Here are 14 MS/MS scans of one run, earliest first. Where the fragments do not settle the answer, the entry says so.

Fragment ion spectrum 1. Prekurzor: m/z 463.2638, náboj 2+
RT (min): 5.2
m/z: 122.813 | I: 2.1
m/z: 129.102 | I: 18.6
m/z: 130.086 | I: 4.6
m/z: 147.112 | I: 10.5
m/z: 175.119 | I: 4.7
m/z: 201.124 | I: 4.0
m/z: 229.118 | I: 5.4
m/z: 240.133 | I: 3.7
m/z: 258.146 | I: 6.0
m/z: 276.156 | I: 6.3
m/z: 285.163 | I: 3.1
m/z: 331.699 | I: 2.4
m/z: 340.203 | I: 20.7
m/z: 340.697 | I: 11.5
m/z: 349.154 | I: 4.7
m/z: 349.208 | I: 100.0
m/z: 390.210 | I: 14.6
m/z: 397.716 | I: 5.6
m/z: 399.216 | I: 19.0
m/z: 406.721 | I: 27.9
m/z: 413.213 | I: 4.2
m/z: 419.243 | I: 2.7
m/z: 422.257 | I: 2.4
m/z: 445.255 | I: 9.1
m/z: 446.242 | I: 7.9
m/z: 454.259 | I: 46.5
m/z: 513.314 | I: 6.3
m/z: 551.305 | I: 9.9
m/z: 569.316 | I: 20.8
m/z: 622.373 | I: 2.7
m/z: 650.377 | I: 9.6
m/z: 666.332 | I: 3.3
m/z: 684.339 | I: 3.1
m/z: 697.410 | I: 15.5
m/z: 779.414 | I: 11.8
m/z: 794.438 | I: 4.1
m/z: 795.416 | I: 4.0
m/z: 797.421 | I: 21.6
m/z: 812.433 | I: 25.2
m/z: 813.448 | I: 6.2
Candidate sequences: {"IDKRHEK": "confident, 99%"}
Elemental formula: C39H68N14O12 | Backbone bonds with an ion: 6 of 6 | Species: Akkermansia muciniphila
Matched peaks: y1-H2O 129.102, y1-NH3 130.086, y1 147.112, a2 201.124, b2 229.118, y2-H2O 258.146, y2 276.156, y4 2+ 285.163, y5-H2O 2+ 340.203, y5-NH3 2+ 340.697, y5 2+ 349.208, b6 2+ 390.210, y6-H2O 2+ 397.716, y6 2+ 406.721, y3 413.213, precursor-H2O 2+ 454.259, b4 513.314, y4-H2O 551.305, y4 569.316, a5 622.373, b5 650.377, y5 697.410, b6 779.414, y6-NH3 795.416, y6 812.433

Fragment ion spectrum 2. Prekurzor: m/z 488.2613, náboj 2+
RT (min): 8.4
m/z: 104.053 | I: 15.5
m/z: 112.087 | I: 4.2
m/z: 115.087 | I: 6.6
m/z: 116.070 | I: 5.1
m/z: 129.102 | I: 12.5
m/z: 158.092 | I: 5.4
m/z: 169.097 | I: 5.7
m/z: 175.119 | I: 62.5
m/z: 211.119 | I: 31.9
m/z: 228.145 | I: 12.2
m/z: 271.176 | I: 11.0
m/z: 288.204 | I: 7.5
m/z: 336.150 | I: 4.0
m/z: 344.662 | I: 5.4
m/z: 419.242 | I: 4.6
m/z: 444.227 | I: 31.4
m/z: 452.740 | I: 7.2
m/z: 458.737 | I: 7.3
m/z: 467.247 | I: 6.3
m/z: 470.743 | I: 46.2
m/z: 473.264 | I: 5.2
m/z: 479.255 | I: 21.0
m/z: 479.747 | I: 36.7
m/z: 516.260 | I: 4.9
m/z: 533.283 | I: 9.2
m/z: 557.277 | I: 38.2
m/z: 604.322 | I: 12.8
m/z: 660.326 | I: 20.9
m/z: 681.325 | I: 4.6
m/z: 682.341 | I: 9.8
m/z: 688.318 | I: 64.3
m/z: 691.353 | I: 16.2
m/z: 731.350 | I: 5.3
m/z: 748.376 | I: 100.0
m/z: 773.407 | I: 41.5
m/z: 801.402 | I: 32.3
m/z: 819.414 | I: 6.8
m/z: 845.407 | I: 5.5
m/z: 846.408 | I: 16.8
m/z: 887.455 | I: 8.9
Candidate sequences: {"ARGSANMIR": "confident, 99%"}
Elemental formula: C38H70N16O12S | Backbone bonds with an ion: 8 of 8 | Species: Akkermansia muciniphila
Matched peaks: immonium M 104.053, immonium R-NH3 112.087, y1-NH3 158.092, y1 175.119, b2-NH3 211.119, b2 228.145, y2-NH3 271.176, y2 288.204, b7-NH3 2+ 336.150, b7 2+ 344.662, y3 419.242, y8-NH3 2+ 444.227, y8 2+ 452.740, precursor-H2O 2+ 479.255, precursor-NH3 2+ 479.747, y4-NH3 516.260, y4 533.283, b6 557.277, y5 604.322, a7 660.326, b7 688.318, y6 691.353, y7-NH3 731.350, y7 748.376, a8 773.407, b8 801.402, y8-NH3 887.455

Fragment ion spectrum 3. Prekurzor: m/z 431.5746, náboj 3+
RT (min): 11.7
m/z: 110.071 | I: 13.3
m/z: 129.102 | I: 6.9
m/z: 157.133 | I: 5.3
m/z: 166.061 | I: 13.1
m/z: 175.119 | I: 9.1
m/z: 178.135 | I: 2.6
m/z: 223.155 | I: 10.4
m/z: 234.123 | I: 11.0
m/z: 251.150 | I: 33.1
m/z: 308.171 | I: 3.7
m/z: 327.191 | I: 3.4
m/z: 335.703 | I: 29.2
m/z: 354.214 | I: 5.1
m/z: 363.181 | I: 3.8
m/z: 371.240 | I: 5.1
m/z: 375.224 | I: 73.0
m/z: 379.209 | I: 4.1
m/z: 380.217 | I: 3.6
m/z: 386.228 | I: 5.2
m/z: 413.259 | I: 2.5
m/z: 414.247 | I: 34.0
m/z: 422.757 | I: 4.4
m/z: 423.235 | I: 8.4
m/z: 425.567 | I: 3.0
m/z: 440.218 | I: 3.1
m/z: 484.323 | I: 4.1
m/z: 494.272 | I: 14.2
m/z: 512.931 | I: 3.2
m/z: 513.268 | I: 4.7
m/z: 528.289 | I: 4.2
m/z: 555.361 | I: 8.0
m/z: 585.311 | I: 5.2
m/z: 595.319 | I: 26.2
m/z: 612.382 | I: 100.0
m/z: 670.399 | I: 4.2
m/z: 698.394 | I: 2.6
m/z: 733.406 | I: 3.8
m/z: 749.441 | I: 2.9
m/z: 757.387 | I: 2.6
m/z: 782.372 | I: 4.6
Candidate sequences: {"RQKDGITATFR": "confident, 99%"}
Elemental formula: C55H93N19O17 | Backbone bonds with an ion: 7 of 10 | Species: Akkermansia muciniphila
Matched peaks: y1 175.119, b3 413.259, y3 423.235, precursor-H2O 3+ 425.567, y4 494.272, b4 528.289, b5 585.311, y5 595.319, a6 670.399, b6 698.394
Further peaks fit a co-eluting peptide: LHGALPVR (2+), giving b2 251.150, b3 308.171, y3 371.240, b4 379.209, y4 484.323, y5 555.361, y6 612.382, y7 749.441

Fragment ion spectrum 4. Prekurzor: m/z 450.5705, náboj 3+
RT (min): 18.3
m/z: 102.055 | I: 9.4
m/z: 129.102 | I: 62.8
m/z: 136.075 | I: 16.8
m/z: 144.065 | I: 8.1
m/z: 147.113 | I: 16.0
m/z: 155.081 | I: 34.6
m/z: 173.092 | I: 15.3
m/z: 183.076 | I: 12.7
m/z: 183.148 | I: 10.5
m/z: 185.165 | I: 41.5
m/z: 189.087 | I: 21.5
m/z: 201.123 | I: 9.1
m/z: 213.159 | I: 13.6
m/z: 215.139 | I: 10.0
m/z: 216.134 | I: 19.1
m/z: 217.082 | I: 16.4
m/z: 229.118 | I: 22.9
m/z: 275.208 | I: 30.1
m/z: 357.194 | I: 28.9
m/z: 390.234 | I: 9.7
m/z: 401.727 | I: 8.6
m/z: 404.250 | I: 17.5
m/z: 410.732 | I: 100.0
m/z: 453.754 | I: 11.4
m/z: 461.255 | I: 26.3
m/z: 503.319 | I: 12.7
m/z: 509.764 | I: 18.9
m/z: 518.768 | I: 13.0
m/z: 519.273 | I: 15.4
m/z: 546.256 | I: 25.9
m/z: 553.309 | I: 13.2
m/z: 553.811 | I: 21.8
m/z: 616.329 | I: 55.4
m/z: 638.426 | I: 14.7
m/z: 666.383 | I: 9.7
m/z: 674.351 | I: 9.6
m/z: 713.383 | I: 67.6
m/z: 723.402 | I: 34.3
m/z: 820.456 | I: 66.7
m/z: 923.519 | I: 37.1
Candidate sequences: {"EALDTPGYLDKK": "confident, 99%"}
Elemental formula: C60H96N14O21 | Backbone bonds with an ion: 9 of 11 | Species: Akkermansia muciniphila
Matched peaks: a1 102.055, y1-H2O 129.102, immonium Y 136.075, y1 147.113, int PG 155.081, a2 173.092, b2-H2O 183.076, int DT-CO 189.087, int LD-CO 201.123, int DT 217.082, int LD 229.118, y2 275.208, y3 390.234, y7-H2O 2+ 401.727, y7 2+ 410.732, y8 2+ 461.255, y4 503.319, y9-H2O 2+ 509.764, y9 2+ 518.768, y9 2+ isotope 519.273, int PGYLD 546.256, y5 666.383, int PGYLDK 674.351, y6 723.402, y7 820.456
Further peaks fit a co-eluting peptide: LVSKPLPPDLGSK (3+), giving b2 213.159, y4 404.250, y6 616.329, b6 638.426, y7 713.383, y9 923.519

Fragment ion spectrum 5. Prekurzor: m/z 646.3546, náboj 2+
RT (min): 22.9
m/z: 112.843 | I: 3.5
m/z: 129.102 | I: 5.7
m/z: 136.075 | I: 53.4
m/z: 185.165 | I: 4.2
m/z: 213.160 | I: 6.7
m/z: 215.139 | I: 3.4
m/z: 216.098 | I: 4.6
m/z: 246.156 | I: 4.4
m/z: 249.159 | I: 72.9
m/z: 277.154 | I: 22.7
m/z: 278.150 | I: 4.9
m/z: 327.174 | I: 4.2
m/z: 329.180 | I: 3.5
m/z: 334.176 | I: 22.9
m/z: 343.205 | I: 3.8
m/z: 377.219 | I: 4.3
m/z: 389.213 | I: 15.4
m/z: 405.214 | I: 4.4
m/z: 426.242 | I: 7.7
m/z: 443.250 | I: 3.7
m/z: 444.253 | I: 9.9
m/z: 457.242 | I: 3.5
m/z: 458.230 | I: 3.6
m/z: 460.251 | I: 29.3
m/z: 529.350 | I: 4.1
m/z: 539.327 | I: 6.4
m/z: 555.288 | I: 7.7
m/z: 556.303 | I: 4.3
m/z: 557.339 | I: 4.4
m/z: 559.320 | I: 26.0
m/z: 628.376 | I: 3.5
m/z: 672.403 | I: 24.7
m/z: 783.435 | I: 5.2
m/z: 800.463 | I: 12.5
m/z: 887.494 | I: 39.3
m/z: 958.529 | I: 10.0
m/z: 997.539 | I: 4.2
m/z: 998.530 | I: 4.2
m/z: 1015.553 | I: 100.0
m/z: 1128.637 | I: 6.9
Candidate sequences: {"YLGASQLVAGGGAK": "confident, 99%"}
Elemental formula: C57H94N16O18 | Backbone bonds with an ion: 9 of 13 | Species: Akkermansia muciniphila
Matched peaks: y1-H2O 129.102, immonium Y 136.075, int LV-CO 185.165, int LV 213.160, int SQ 216.098, a2 249.159, b2 277.154, int SQL 329.180, b3 334.176, a4 377.219, y5 389.213, b4 405.214, y10 2+ 444.253, y6 460.251, y13-NH3 2+ 556.303, y7 559.320, y8 672.403, y9-NH3 783.435, y9 800.463, y10 887.494, y11 958.529, y12-H2O 997.539, y12-NH3 998.530, y12 1015.553, y13 1128.637

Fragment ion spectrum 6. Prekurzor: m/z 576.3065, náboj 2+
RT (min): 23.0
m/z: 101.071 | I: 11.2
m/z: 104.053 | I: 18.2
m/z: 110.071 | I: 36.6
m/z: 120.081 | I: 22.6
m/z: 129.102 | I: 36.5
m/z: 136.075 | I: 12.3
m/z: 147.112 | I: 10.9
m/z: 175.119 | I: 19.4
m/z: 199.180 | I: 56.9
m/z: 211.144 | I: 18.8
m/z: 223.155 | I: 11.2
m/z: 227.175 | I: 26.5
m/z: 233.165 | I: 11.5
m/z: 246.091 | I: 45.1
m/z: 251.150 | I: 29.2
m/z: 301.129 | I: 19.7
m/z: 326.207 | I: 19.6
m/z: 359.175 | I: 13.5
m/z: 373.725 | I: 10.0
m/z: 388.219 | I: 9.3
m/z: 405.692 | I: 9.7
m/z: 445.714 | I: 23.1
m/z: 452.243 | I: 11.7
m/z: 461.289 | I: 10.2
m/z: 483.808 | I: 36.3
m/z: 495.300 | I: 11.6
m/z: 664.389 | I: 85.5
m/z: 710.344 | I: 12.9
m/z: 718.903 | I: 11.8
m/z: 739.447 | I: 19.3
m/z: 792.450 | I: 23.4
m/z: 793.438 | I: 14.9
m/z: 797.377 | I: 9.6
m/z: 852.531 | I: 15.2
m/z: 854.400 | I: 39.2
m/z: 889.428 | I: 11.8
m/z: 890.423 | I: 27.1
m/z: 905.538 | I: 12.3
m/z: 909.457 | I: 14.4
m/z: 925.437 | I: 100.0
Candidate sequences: {"LLAGSGYDLSR": "confident, 99%"}
Elemental formula: C50H82N14O17 | Backbone bonds with an ion: 5 of 10 | Species: Akkermansia muciniphila
Matched peaks: immonium Y 136.075, y1 175.119, a2 199.180, b2 227.175, y6 710.344, y7 797.377, y8 854.400, y9 925.437

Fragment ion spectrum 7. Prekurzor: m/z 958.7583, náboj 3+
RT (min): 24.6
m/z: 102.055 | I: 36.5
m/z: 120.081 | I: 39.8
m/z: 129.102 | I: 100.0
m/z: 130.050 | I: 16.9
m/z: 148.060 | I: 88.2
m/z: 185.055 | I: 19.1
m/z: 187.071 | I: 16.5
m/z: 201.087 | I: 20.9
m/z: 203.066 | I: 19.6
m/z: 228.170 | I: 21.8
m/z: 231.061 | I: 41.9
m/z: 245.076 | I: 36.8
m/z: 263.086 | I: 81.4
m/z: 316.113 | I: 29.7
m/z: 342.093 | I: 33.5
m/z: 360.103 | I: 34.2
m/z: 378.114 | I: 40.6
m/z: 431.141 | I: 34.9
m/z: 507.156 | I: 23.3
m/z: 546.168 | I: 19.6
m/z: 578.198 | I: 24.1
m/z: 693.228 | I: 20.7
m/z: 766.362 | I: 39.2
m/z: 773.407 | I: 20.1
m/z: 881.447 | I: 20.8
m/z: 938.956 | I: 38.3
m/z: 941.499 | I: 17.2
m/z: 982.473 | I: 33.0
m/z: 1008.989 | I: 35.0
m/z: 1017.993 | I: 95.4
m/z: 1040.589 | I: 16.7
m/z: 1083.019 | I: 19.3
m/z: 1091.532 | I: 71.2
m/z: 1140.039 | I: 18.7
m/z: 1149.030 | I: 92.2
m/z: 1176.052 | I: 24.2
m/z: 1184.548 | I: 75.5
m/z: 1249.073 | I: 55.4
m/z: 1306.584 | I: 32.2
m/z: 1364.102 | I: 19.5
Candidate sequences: {"VKKFTAHLDKDFDSEDSAFDAEDDE": "confident, 99%"}
Elemental formula: C124H180N30O49 | Backbone bonds with an ion: 13 of 24 | Species: Akkermansia muciniphila
Matched peaks: immonium E 102.055, immonium F 120.081, y1-H2O 130.050, y1 148.060, int DS-H2O 185.055, int DA 187.071, int AE 201.087, int DS 203.066, b2 228.170, int DD 231.061, y2-H2O 245.076, y2 263.086, int DAE 316.113, y3-H2O 360.103, y3 378.114, int DAED 431.141, y4 507.156, y5 578.198, y6 693.228, b13 2+ 773.407, b15 2+ 881.447, b16 2+ 938.956, b17 2+ 982.473, b18-H2O 2+ 1008.989, b18 2+ 1017.993, b9 1040.589, b19-NH3 2+ 1083.019, b19 2+ 1091.532, b20-H2O 2+ 1140.039, b20 2+ 1149.030, b21-NH3 2+ 1176.052, b21 2+ 1184.548, b22 2+ 1249.073, b23 2+ 1306.584, b24 2+ 1364.102

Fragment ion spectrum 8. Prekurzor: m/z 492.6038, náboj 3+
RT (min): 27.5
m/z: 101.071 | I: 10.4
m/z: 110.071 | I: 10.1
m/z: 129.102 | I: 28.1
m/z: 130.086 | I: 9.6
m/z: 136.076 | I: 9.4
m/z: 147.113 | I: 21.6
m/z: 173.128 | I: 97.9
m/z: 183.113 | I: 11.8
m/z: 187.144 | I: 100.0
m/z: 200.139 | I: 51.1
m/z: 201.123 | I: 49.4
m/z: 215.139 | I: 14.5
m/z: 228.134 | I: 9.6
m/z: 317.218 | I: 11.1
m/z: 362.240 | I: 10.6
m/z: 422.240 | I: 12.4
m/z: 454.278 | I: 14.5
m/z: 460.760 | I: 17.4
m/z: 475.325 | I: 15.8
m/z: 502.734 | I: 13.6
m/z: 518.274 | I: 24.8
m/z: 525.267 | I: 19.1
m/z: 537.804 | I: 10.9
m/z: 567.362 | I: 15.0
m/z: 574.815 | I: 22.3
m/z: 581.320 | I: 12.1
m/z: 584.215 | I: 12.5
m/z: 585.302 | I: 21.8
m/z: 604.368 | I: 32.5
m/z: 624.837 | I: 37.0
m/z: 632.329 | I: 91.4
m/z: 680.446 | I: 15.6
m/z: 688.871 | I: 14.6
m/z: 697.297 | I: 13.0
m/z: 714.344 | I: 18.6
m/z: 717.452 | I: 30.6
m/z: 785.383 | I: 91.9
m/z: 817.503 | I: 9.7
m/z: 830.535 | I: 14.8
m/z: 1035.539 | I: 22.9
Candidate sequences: {"NLSSDELLELSKK": "confident, 99%"}
Elemental formula: C63H110N16O24 | Backbone bonds with an ion: 9 of 12 | Species: Akkermansia muciniphila
Matched peaks: y1-H2O 129.102, y1-NH3 130.086, y1 147.113, a2 200.139, b2 228.134, y3 362.240, y4 475.325, y9 2+ 537.804, y10 2+ 581.320, y5 604.368, y11 2+ 624.837, y6 717.452, y7 830.535

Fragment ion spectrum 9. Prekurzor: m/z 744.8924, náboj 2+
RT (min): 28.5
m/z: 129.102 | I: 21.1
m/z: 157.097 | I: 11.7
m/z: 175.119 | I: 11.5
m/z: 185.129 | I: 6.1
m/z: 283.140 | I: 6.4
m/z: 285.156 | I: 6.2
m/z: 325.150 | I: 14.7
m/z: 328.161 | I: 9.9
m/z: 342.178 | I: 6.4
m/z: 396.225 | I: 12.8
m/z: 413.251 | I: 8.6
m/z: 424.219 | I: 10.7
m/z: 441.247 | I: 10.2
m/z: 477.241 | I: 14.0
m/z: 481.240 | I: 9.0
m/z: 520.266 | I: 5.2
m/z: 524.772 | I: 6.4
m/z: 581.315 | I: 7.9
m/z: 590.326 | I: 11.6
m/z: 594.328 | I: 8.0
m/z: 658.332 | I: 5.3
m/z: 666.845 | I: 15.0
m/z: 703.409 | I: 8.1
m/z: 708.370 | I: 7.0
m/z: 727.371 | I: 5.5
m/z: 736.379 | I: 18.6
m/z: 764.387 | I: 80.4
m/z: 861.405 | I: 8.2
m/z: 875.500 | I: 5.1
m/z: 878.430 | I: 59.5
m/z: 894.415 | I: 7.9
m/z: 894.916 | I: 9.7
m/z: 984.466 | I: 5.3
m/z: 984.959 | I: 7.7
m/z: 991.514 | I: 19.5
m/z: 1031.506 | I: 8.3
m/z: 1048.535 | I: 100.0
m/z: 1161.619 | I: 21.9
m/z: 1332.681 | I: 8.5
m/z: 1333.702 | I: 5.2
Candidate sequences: {"GVGNLGLNPFNCKR": "confident, 99%"}
Elemental formula: C64H105N21O18S | Backbone bonds with an ion: 8 of 13 | Species: Akkermansia muciniphila
Matched peaks: a2 129.102, b2 157.097, y1 175.119, int GNL 285.156, b4 328.161, int GNLG 342.178, a5 413.251, b5-NH3 424.219, b5 441.247, b6-NH3 481.240, y4 520.266, y9 2+ 524.772, y10 2+ 581.315, b7-NH3 594.328, y12-NH3 2+ 658.332, y12 2+ 666.845, b8-NH3 708.370, precursor-NH3 2+ 736.379, y6 764.387, y7-NH3 861.405, y7 878.430, y8 991.514, y9-NH3 1031.506, y9 1048.535, y10 1161.619, y12 1332.681

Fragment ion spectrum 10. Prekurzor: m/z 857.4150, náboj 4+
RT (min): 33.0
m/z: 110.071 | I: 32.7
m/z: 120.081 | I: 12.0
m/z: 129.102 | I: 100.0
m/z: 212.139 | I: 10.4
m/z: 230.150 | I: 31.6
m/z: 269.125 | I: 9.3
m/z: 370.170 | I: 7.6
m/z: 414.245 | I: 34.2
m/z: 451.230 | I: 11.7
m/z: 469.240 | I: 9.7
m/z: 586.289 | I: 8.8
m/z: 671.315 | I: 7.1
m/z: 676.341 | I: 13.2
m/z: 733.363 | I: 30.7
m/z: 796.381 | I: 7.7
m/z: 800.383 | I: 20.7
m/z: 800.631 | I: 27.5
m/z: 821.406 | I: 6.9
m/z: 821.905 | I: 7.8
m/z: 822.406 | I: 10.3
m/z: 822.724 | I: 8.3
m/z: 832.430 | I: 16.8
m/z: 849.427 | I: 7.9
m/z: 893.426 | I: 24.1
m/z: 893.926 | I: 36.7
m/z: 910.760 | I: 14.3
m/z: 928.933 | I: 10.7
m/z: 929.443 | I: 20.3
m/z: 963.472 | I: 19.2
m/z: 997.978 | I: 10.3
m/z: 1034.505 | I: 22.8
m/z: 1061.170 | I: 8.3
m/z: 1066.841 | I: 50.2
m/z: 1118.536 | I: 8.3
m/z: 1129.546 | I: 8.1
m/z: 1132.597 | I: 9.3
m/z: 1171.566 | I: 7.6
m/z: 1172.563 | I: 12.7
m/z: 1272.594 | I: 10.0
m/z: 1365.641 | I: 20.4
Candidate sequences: {"TKPGNTVWAETTFHAPVEGTMHAMVGFDAPAR": "fairly confident, 90%"}
Elemental formula: C152H228N42O45S2 | Backbone bonds with an ion: 10 of 31 | Species: Akkermansia muciniphila
Matched peaks: immonium H 110.071, immonium F 120.081, b2-H2O 212.139, b2 230.150, int PGN 269.125, int PGNT 370.170, y4 414.245, int PGNTV 469.240, y11 2+ 586.289, y6 676.341, y7 733.363, b15 2+ 821.406, b15 2+ isotope 821.905, b15 2+ 2nd isotope 822.406, y8 832.430, y17 2+ 893.426, y17 2+ isotope 893.926, y9 963.472, y10 1034.505, b30 3+ 1061.170, y11 1171.566

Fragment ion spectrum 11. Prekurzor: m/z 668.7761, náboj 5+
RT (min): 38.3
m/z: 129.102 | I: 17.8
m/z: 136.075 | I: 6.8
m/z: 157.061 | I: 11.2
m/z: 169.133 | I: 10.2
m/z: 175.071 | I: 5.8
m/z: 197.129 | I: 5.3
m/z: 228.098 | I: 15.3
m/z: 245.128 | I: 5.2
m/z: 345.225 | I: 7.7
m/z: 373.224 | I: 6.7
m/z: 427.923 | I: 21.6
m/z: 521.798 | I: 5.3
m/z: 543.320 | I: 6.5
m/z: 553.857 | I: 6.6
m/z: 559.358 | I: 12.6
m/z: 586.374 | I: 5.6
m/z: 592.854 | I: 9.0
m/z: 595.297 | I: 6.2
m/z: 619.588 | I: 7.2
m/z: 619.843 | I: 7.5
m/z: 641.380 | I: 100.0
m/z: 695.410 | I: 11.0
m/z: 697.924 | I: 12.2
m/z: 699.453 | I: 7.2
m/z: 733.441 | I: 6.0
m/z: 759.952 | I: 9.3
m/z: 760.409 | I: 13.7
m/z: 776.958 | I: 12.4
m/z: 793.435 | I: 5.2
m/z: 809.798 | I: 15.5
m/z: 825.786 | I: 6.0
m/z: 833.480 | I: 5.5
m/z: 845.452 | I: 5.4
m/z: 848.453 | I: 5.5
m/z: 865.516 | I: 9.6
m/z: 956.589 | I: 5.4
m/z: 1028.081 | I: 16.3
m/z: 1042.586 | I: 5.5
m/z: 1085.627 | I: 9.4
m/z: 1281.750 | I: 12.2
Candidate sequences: {"GLIKDPALGPVSANFLFRDSAKPGDTITLGIR": "tentative, 60%"}
Matched peaks: y3 345.225, y10 2+ 521.798, y5 559.358, b7 695.410, y21 3+ 760.409, y22 3+ 793.435, y23 3+ 825.786, b9 865.516, y10 1042.586
Further peaks fit a co-eluting peptide: SSAPFKPLYESALPVEEKLNIIAR (4+), giving b2 175.071, y6 699.453, y8 956.589, y9 1085.627, y11 1281.750

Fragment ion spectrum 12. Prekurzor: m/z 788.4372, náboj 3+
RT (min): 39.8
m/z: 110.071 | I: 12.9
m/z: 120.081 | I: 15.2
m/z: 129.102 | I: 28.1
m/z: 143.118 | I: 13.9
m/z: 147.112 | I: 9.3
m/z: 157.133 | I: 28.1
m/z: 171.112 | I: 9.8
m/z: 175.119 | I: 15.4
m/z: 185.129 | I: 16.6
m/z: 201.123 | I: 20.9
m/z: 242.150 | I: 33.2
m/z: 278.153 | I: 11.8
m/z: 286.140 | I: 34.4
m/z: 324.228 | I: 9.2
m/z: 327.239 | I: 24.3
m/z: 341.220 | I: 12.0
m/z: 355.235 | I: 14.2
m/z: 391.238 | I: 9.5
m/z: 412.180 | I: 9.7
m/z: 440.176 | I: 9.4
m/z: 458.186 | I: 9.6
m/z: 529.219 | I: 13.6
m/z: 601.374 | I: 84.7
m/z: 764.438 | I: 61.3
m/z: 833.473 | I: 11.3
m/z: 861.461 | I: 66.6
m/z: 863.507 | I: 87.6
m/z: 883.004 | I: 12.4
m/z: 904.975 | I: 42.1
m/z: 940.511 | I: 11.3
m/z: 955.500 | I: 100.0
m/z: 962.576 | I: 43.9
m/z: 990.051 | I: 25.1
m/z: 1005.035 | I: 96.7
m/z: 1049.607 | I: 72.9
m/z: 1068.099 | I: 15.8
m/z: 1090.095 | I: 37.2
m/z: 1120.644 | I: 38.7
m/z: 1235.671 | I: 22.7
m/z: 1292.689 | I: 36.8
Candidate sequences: {"AIGIVTSPTGAVIQDMRHVLER": "fairly confident, 90%"}
Elemental formula: C102H175N31O31S | Backbone bonds with an ion: 8 of 21 | Species: Akkermansia muciniphila
Matched peaks: immonium H 110.071, int IG-CO 143.118, a2 157.133, int IG 171.112, y1 175.119, b2 185.129, int VT 201.123, b3 242.150, a4 327.239, int VIQ 341.220, b4 355.235, y15 2+ 861.461, y16 2+ 904.975, y7 940.511, y17 2+ 955.500, y18 2+ 1005.035, b12-H2O 1049.607, y20 2+ 1090.095
Further peaks fit a co-eluting peptide: GDLGDASVVYPLLMK (2+), giving y1 147.112, y2 278.153, b3 286.140, y3 391.238, b5 458.186, y5 601.374, y6 764.438, y7 863.507, y8 962.576, y10 1120.644, y11 1235.671, y12 1292.689

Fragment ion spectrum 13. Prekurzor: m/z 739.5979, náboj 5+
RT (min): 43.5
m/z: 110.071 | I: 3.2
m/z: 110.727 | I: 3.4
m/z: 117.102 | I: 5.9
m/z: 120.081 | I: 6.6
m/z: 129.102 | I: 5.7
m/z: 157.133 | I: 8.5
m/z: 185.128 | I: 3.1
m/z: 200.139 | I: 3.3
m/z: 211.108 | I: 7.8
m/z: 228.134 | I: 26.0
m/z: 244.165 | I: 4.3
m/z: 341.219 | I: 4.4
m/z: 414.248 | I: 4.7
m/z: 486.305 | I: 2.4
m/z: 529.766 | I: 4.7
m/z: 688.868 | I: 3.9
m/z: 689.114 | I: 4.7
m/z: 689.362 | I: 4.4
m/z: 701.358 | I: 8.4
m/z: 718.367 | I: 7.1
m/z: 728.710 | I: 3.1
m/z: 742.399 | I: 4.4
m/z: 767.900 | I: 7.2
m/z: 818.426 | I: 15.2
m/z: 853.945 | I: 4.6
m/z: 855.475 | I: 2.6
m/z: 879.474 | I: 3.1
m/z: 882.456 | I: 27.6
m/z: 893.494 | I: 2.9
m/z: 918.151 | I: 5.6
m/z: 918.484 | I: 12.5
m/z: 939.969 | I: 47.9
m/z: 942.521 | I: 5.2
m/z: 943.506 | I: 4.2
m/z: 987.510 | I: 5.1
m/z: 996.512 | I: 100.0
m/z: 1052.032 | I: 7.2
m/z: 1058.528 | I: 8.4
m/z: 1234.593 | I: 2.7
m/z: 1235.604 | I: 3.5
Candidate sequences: {"FPVRGANLSPSAQNDLEVAKIMALIPDKDWNGVK": "tentative, 60%"}
Matched peaks: immonium F 120.081, y1-H2O 129.102, y9 2+ 529.766, b7 742.399, b8 855.475, b25 3+ 879.474, y25 3+ 918.151, y25 3+ isotope 918.484, b18-NH3 2+ 939.969, b9 942.521, y9 1058.528

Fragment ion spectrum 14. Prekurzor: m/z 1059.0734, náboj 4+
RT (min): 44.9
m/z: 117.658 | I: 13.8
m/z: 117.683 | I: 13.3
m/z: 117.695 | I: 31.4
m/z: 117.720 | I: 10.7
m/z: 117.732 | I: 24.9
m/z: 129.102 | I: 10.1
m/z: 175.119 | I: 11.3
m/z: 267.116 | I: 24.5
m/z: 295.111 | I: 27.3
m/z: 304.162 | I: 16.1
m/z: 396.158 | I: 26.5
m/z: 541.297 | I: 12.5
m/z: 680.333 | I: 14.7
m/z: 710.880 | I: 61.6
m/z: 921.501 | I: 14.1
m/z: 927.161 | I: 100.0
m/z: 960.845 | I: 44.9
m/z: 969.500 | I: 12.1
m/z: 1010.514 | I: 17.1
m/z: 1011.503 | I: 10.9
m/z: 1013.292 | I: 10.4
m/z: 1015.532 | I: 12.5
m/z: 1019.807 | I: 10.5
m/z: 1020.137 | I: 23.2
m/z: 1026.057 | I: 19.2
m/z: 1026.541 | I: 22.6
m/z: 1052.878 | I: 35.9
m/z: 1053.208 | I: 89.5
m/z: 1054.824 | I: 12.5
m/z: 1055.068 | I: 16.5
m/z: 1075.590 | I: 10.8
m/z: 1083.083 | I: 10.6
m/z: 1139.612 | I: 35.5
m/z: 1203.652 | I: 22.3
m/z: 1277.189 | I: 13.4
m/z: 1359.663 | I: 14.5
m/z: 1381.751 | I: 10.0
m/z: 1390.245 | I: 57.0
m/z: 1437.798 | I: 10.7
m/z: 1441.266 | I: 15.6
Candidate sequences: {"AITVEEVNKLAKEIFGKGEHLNLNILPDHPAAETPPAEK": "tentative, 60%"}
Matched peaks: y1-H2O 129.102, y5 541.297, y13 2+ 680.333, y10 1010.514, precursor-NH3 4+ 1054.824, precursor-NH3 4+ isotope 1055.068, y13 1359.663, b26 2+ 1437.798

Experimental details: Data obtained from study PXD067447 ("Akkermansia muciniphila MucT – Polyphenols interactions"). The analysed material came from Akkermansia muciniphila ATCC BAA-835. Sample conditions: strain: MucT (ATCC BAA-835); material: cells; medium: basal medium; treatment: vehicle control; time: 21 h. Enzyme: trypsin. Acquisition: HCD on Orbitrap Exploris 480.